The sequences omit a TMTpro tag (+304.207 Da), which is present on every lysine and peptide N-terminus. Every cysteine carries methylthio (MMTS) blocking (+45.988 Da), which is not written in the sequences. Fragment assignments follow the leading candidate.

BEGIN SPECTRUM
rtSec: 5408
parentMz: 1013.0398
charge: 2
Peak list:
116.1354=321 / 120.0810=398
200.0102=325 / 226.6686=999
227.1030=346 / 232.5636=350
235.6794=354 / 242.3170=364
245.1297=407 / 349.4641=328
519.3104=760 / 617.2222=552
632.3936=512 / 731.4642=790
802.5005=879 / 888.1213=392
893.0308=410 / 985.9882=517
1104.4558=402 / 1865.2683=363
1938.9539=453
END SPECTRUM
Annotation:
120.08	imm(F)
519.31	b(2)
632.39	b(3)
731.46	b(4)
802.50	b(5)
Best match: VDIVAINDPFIDLNY (prob. 70%)
Precursor neutral mass: 2024.065 Da

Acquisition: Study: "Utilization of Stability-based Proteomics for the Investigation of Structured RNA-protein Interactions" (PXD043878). The sample is from Homo sapiens. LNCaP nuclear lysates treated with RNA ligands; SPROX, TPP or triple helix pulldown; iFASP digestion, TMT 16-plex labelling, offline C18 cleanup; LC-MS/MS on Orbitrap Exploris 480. Sample details: strain: LNCaP; material: nuclear lysate. Digest: trypsin. For these measurements the instrument was Orbitrap Exploris 480 and fragmentation was done by HCD.